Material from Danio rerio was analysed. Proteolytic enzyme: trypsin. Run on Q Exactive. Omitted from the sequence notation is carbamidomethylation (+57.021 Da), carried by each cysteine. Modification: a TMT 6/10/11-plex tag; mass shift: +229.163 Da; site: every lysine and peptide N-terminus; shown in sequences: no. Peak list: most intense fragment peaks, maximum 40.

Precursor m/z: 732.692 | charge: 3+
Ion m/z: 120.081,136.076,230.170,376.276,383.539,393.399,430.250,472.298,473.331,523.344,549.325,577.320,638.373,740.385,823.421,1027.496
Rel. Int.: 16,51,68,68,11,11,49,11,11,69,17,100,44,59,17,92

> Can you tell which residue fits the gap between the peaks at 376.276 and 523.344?
The step is 147.068; phenylalanine (F) has residue mass 147.068 and matches it.

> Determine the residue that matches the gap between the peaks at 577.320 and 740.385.
The distance between the peaks is 163.065, which fits the residue mass of tyrosine (Y), 163.063.

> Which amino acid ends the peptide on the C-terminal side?
Residue: lysine (K).

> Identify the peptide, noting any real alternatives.
* AEFYTADVSSEEDFK, probability 99%

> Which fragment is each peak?
376.276 is y(1), 523.344 is y(2), 638.373 is y(3), 430.250 is b(2), 577.320 is b(3), 740.385 is b(4), 1027.496 is b(7), 823.421 is b(5)-H2O, 549.325 is a(3), 120.081 is F immonium, 136.076 is Y immonium, 230.170 is intact tag

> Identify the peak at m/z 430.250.
The signal at m/z 430.250 corresponds to b(2), namely the first 2 residues (AE), charge 1+.

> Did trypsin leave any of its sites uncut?
Count: 0.

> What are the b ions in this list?
b2, b3, b4 and b7.

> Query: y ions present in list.
y1, y2 and y3.